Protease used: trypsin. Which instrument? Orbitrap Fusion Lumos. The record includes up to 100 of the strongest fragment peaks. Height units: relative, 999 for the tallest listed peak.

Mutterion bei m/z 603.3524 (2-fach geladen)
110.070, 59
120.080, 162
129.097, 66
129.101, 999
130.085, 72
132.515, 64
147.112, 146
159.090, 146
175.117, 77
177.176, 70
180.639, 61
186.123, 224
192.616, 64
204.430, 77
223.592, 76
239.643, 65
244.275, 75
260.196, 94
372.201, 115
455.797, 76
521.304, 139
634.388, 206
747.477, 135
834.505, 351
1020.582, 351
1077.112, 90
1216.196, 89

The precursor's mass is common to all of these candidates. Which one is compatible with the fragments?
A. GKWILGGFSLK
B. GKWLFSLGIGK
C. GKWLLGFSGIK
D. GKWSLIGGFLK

It is D, GKWSLIGGFLK. b and y ion matches: 6 for A, 5 for B, 6 for C and 9 for D.

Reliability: 0.99
Annotation: y1 +K 147.11 | y2 +L 260.20 | y5 +GGF 521.30 | y6 +I 634.39 | y7 +L 747.48 | y8 +S 834.51 | y9 +W 1020.58 | b2 +GK 186.12 | b3 +W 372.20 | y1-18 129.10 | y1-17 130.09 | immonium F 120.08 | immonium W 159.09